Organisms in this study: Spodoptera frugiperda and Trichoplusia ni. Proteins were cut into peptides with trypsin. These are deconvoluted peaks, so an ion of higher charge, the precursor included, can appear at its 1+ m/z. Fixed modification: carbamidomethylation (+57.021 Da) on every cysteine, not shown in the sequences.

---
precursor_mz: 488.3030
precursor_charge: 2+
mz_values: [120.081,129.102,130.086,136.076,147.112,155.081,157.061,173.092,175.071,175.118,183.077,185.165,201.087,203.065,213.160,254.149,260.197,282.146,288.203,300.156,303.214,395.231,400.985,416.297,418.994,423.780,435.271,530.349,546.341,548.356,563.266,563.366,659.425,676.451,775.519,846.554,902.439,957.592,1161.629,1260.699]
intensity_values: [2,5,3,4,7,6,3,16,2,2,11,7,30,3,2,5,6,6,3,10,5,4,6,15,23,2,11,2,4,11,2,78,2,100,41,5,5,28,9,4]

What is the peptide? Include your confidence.
EAVLFLRK
Probability: 0.99

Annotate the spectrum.
147.112 [y1+ +K], 303.214 [y2+ +R], 416.297 [y3+ +L], 563.366 [y4+ +F], 676.451 [y5+ +L], 775.519 [y6+ +V], 846.554 [y7+ +A], 423.780 [y7++], 201.087 [b2+ +EA], 300.156 [b3+ +V], 129.102 [y1-H2O+], 130.086 [y1-NH3+], 546.341 [y4-NH3+], 659.425 [y5-NH3+], 183.077 [b2-H2O+], 282.146 [b3-H2O+], 395.231 [b4-H2O+], 173.092 [a2+], 185.165 [internal VL-CO], 213.160 [internal VL], 120.081 [Imm-F]

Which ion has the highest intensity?
m/z 676.451, ion y5+, the last 5 residues (LFLRK), charge 1+.

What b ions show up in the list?
b2 and b3.

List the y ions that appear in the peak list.
y1, y2, y3, y4, y5, y6 and y7.

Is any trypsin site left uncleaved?
1, C-terminal to R7.